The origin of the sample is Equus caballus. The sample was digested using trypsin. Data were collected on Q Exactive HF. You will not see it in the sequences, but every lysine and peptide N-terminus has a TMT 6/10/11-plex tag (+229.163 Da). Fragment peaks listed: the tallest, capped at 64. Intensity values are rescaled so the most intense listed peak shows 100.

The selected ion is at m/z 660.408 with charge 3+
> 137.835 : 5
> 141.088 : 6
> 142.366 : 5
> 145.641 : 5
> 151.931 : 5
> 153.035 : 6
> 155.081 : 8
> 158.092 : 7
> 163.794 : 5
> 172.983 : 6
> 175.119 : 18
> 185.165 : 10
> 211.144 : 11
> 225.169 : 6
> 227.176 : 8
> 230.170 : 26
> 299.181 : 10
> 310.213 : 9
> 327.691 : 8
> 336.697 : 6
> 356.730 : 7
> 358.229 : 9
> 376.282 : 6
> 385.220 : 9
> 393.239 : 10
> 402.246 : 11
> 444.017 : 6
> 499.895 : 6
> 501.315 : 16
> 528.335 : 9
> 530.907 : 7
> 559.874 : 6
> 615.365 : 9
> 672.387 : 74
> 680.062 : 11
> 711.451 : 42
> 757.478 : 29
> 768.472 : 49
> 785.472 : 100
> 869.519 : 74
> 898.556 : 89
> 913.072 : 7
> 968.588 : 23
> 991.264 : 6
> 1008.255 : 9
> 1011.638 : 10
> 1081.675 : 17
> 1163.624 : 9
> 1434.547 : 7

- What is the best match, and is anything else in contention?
  QLGSGLLLVTGPLVLNR
Confidence: 99%

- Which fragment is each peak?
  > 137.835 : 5 ?
> 141.088 : 6 ?
> 142.366 : 5 ?
> 145.641 : 5 ?
> 151.931 : 5 ?
> 153.035 : 6 ?
> 155.081 : 8 int. GP
> 158.092 : 7 y1-NH3
> 163.794 : 5 ?
> 172.983 : 6 ?
> 175.119 : 18 y1
> 185.165 : 10 ?
> 211.144 : 11 int. PL
> 225.169 : 6 ?
> 227.176 : 8 int. LL
> 230.170 : 26 tag ion
> 299.181 : 10 ?
> 310.213 : 9 int. PLV
> 327.691 : 8 ?
> 336.697 : 6 ?
> 356.730 : 7 ?
> 358.229 : 9 b1
> 376.282 : 6 ?
> 385.220 : 9 y3-NH3
> 393.239 : 10 ?
> 402.246 : 11 y3
> 444.017 : 6 ?
> 499.895 : 6 ?
> 501.315 : 16 y4
> 528.335 : 9 b3
> 530.907 : 7 ?
> 559.874 : 6 ?
> 615.365 : 9 b4
> 672.387 : 74 b5
> 680.062 : 11 ?
> 711.451 : 42 y6
> 757.478 : 29 a6
> 768.472 : 49 y7
> 785.472 : 100 b6
> 869.519 : 74 y8
> 898.556 : 89 b7
> 913.072 : 7 ?
> 968.588 : 23 y9
> 991.264 : 6 ?
> 1008.255 : 9 ?
> 1011.638 : 10 b8
> 1081.675 : 17 y10
> 1163.624 : 9 ?
> 1434.547 : 7 ?

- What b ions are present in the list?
  b1, b3, b4, b5, b6, b7 and b8.

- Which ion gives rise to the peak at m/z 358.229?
  Peak m/z 358.229 -> b1: the first residue (Q), charge 1+.